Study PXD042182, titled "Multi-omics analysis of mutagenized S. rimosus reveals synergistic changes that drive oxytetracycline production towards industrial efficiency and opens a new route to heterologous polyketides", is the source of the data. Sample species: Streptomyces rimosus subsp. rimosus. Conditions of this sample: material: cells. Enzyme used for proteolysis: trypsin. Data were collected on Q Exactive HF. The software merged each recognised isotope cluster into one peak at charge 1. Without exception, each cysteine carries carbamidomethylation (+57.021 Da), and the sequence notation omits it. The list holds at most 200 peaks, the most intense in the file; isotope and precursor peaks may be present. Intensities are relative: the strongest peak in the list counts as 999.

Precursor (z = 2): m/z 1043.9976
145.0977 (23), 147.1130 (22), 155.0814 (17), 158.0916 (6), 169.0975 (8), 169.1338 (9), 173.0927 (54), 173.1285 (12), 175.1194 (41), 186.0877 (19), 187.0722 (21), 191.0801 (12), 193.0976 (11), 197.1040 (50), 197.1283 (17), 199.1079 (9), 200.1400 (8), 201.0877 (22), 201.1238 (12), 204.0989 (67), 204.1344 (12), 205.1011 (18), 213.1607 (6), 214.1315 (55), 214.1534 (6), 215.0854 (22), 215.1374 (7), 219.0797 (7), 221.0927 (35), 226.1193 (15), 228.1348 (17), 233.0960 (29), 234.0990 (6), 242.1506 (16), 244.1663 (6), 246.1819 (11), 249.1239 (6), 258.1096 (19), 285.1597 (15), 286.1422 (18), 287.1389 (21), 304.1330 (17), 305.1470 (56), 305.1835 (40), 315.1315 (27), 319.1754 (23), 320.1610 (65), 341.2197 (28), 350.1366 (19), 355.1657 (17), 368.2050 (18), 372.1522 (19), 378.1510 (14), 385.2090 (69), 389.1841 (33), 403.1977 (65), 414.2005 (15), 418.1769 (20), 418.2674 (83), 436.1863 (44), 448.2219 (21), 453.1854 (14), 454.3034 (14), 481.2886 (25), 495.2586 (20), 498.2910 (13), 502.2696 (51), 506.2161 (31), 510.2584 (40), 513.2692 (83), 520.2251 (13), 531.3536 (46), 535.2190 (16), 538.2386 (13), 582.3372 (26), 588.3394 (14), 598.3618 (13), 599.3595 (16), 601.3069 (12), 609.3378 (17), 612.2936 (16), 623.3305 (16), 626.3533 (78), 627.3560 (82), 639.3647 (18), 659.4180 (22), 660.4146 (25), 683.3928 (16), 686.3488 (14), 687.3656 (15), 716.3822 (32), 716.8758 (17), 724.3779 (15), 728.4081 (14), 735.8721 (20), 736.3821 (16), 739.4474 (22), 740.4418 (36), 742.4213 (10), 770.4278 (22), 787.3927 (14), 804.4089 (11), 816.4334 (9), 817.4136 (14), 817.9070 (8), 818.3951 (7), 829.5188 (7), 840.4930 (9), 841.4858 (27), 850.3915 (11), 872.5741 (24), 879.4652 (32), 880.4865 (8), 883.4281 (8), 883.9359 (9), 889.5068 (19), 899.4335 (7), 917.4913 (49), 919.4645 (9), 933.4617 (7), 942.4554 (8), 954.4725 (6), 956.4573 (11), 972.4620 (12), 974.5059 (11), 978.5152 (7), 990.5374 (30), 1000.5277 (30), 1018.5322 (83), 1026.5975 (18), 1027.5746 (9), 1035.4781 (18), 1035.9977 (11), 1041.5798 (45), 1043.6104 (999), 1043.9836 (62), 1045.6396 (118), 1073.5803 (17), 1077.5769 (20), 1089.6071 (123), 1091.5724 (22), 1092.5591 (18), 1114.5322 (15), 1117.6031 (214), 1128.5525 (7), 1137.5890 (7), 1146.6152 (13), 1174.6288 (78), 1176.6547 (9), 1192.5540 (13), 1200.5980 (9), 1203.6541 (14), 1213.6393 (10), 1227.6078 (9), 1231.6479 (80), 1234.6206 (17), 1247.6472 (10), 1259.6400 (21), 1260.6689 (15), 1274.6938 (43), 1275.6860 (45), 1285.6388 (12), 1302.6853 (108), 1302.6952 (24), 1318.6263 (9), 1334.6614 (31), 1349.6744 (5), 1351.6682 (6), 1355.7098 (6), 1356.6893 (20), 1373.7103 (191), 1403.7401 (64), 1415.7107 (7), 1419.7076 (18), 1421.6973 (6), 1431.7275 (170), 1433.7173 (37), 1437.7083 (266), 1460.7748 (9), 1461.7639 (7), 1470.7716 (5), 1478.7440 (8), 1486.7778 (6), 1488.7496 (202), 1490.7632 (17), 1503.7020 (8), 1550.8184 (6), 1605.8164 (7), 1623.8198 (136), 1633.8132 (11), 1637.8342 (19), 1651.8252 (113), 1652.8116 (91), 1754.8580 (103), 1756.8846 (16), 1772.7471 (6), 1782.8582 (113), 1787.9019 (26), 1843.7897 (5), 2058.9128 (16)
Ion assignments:
186.0877,y2-18
187.0722,y2-17
197.1040,b2-17
204.0989,y2
205.1011,y2 isotope
214.1315,b2
215.1374,b2 isotope
258.1096,int. GAE
287.1389,y3-18
304.1330,int. MTA
305.1470,y3
315.1315,int. GGAE
350.1366,int. EGY
368.2050,b4
418.1769,y4-18
436.1863,y4
453.1854,int. GYMT
481.2886,b5
582.3372,b6
683.3928,b7
735.8721,b16-18^2+
742.4213,a8
770.4278,b8
817.4136,b17-18^2+
883.4281,b18-17^2+
883.9359,b18-17^2+ isotope
917.4913,b9
942.4554,b19^2+
990.5374,a10
1000.5277,b10-18
1018.5322,b10
1035.4781,precursor-17^2+
1089.6071,a11
1117.6031,b11
1174.6288,b12
1203.6541,a13
1213.6393,b13-18
1231.6479,b13
1274.6938,a14
1275.6860,a14 isotope
1302.6853,b14
1403.7401,a15
1431.7275,b15
1488.7496,b16
1623.8198,a17
1633.8132,b17-18
1651.8252,b17
1754.8580,a18
1782.8582,b18
ID: GRPGITTSFTVGGAEGYMTAN
Est. probability: 0.99
PTMs: none
Formula: C89H139N25O31S
Calculated mass: 2085.9790 Da
Error: +0.8 ppm
Share of listed intensity explained: 36%
Bond coverage: 17 of 20
Cleavage: one end was not made by the enzyme
Stretches of unproven order: G1-R2, P3-G4, A20-N21